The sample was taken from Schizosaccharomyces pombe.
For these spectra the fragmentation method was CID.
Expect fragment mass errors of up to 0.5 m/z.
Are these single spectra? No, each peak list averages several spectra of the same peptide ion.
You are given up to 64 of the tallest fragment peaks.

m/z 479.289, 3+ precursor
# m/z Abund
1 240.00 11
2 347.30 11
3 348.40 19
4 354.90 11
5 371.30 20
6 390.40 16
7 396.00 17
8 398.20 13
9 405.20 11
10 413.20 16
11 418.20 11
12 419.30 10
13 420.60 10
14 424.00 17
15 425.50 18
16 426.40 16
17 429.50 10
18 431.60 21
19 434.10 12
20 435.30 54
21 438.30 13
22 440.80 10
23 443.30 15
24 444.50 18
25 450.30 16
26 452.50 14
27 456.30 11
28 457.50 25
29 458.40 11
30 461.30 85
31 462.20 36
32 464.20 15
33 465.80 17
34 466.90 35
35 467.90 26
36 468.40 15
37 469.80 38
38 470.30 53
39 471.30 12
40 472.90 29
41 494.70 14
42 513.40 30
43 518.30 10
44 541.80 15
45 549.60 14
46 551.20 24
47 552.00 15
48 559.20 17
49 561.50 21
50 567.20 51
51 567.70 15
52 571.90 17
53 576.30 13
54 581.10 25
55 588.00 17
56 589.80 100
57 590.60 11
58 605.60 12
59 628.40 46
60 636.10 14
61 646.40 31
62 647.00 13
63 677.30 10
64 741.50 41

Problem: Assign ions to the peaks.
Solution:
y11²⁺ 589.80
y8²⁺ 435.30
y6 628.40
y7 741.50
y12²⁺ 646.40
y5 513.40
y7²⁺ 371.30
b7²⁺ 348.40
b5-H2O 450.30
b5 468.40
y4-H2O 438.30
y4 456.30

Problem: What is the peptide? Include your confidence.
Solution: GSLPIVQLDGPVLK
P(correct): 0.99
Not ruled out: n/a

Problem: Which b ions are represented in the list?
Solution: b5 and b7.